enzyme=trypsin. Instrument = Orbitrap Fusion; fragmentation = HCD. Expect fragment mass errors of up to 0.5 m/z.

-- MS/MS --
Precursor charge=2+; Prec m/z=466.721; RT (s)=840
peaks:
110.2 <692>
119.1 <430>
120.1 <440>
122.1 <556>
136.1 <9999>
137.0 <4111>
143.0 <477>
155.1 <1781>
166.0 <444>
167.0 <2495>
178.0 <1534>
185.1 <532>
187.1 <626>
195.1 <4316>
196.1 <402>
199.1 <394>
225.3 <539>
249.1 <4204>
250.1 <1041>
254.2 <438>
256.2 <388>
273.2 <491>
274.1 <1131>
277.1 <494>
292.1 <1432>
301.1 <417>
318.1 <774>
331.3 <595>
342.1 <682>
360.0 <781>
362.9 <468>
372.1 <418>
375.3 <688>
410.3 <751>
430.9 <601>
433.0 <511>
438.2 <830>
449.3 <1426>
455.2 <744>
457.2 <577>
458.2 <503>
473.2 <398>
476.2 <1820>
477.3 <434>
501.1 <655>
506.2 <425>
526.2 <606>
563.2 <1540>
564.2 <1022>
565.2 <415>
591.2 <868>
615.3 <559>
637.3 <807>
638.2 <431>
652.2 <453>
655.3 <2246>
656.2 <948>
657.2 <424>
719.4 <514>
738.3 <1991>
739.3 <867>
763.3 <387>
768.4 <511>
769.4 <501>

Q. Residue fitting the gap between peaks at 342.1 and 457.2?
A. The observed gap, 115.1, agrees with the residue mass of aspartate (D), 115.0.

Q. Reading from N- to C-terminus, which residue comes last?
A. K (lysine).

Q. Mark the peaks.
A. 155.1 is y1, 318.1 is y2, 375.3 is y3, 476.2 is y4, 591.2 is y5, 738.3 is y6, 438.2 is y7(2+), 195.1 is b2, 342.1 is b3, 457.2 is b4, 615.3 is b6, 178.0 is b2-17, 167.0 is a2, 120.1 is imm F, 136.1 is imm Y, 477.3 is y4 M+1, 739.3 is y6 M+1

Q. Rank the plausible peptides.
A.
#1 GHFDTGYK[Label:13C(6)15N(2)]: 0.99

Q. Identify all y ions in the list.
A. y1, y2, y3, y4, y5, y6 and y7.

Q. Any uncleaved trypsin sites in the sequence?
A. There are none.

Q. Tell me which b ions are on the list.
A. b2, b3, b4 and b6.